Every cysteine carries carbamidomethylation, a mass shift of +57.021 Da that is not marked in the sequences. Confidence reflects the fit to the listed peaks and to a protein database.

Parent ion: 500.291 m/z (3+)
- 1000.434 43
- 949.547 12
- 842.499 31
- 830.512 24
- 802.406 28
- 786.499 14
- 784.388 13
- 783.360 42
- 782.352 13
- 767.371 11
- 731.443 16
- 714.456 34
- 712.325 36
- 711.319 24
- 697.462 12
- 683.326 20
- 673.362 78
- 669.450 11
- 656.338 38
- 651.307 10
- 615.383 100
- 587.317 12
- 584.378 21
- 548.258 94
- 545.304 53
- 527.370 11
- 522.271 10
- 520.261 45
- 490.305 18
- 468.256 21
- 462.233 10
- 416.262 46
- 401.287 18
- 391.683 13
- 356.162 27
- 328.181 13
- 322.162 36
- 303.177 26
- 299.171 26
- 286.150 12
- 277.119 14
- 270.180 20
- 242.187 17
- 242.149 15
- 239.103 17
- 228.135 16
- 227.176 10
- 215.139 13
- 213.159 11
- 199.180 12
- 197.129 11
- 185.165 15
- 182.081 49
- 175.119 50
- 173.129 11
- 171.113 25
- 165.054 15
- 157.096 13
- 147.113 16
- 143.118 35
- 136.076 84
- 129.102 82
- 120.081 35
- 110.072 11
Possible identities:
1. LKLTQLEQELQR	70%
2. IKLTQLEQEIQR	30%
These differ only by I and L, which have the same mass.
Precursor neutral mass: 1497.851 Da
Assigned peaks, taking the likeliest candidate: 175.119 = y1; 303.177 = y2; 416.262 = y3; 545.304 = y4; 673.362 = y5; 802.406 = y6; 242.187 = b2; 584.378 = b5; 697.462 = b6; 286.150 = y2-NH3; 656.338 = y5-NH3; 328.181 = y5-H2O^2; 784.388 = y6-H2O

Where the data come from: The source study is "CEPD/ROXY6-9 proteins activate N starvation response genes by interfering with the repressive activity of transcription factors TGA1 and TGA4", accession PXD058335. Biological source: Arabidopsis thaliana. Sample details: strain: Col-0; material: root; treatment: biotin 150 µM, 1 h; extract: streptavidin pull-down of biotinylated proteins. Protease: trypsin. Acquired on Q Exactive HF. Fragment m/z values are singly charged equivalents where a charge could be assigned, and as recorded otherwise.